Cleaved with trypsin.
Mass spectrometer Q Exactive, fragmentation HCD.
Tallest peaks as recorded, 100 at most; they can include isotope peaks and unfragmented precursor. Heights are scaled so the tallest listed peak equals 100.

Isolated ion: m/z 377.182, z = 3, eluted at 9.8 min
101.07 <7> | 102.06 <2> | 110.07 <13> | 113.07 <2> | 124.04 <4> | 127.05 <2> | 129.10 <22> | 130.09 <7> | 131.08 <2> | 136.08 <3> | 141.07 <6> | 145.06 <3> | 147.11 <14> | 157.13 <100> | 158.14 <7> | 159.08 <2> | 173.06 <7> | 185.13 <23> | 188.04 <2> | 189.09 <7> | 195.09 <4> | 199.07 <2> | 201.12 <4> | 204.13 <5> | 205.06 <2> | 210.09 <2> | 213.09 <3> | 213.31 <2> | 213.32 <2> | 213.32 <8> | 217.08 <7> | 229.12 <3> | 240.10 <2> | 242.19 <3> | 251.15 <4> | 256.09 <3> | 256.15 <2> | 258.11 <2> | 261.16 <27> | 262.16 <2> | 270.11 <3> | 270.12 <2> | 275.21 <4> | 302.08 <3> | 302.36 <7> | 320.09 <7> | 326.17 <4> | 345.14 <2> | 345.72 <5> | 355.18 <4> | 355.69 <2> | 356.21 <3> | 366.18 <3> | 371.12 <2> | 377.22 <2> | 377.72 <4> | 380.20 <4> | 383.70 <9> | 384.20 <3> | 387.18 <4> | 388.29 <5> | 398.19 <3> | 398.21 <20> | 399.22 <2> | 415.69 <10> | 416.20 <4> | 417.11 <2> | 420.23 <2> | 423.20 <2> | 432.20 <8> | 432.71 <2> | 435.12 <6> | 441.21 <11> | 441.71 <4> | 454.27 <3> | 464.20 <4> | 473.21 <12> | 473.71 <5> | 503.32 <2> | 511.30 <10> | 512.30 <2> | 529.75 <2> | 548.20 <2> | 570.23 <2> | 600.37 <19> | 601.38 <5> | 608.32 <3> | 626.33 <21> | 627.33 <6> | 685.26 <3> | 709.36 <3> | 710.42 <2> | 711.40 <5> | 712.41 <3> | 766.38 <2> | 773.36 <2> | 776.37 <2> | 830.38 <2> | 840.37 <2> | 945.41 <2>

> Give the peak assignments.
- y1 +K, 147.11
- y2 +G, 204.13
- y3 +G, 261.16
- y3²⁺, 131.08
- y4 +H, 398.21
- y5 +I, 511.30
- y5²⁺, 256.15
- y6 +D, 626.33
- y7 +M(+15.99), 773.36
- y7²⁺, 387.18
- y8 +G, 830.38
- y8²⁺, 415.69
- y9 +D, 945.41
- y9²⁺, 473.21
- y10²⁺ +L, 529.75
- b2 +AL, 185.13
- y1-H2O, 129.10
- y1-NH3, 130.09
- y4-H2O, 380.20
- y6-H2O, 608.32
- y7-CH4SO, 709.36
- y7-CH4SO²⁺, 355.18
- y8-CH4SO, 766.38
- y8-CH4SO²⁺, 383.70
- y9-CH4SO²⁺, 441.21
- y9-H2O²⁺, 464.20
- a2, 157.13
- internal-DG-CO, 145.06
- internal-DG, 173.06
- internal-HG, 195.09
- internal-LD-CO, 201.12
- internal-GM(+15.99), 205.06
- internal-LD, 229.12
- internal-IH, 251.15
- internal-DGM(+15.99), 320.09
- internal-DIH, 366.18
- internal-DIHG, 423.20
- internal-DGM(+15.99)D, 435.12
- Imm-H, 110.07
- a2 isotope, 158.14
- y3 isotope, 262.16
- y7-CH4SO²⁺ isotope, 355.69
- y8-CH4SO²⁺ isotope, 384.20
- y4 isotope, 399.22
- y8²⁺ isotope, 416.20
- y9-CH4SO²⁺ isotope, 441.71
- y9²⁺ isotope, 473.71
- y5 isotope, 512.30
- y6 isotope, 627.33

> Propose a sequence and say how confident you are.
* ALDGM(+15.99)DIHGGK (0.99)

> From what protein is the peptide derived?
Acyl-coenzyme A dehydrogenase (yafH, A0A378K5Q8), residues 467 to 477; number of other genes with the same peptide: 5.